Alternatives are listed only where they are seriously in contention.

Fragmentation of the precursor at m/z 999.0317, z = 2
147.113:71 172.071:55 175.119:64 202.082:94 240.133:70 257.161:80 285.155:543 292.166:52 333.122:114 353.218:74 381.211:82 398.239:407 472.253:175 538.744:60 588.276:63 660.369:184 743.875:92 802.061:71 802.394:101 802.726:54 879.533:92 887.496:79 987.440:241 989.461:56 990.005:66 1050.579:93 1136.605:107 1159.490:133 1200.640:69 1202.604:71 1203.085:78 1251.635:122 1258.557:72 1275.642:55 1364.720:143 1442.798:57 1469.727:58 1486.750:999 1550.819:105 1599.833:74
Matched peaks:
y1 +R 175.119
y7 887.496
y11 1275.642
y13 +PN 1486.750
y13²⁺ 743.875
y14 +I 1599.833
b2 +NG 172.071
b3 +L 285.155
b4 +L 398.239
y13-NH3 1469.727
b4-NH3 381.211
a3 257.161
Candidate: NGLLIPNTATDTELQQIR
Conf.: 0.90
Also possible: none close
Chemical formula: C85H145N25O30 | Calculated mass: 1996.0589 Da | Mass error: -5.0 ppm | Cleavages seen: 7 of 17 | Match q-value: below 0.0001 | Residues the ladder does not order: N1-G2, P6-N7, T8-D11, T12-I17
Probable co-eluting peptide: SNMLSVIDSFNKPSTSLR, 2+, precursor 998.51. Ions: b2 202.082, b3 333.122, y6 660.369, y10 1136.605, y11 1251.635, y12 1364.720, y14 1550.819

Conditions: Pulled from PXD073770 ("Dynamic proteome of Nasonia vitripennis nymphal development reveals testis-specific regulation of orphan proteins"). In terms of species, the sample is from Nasonia vitripennis. Protein digestion was performed with trypsin. The peptides were measured on Q Exactive HF.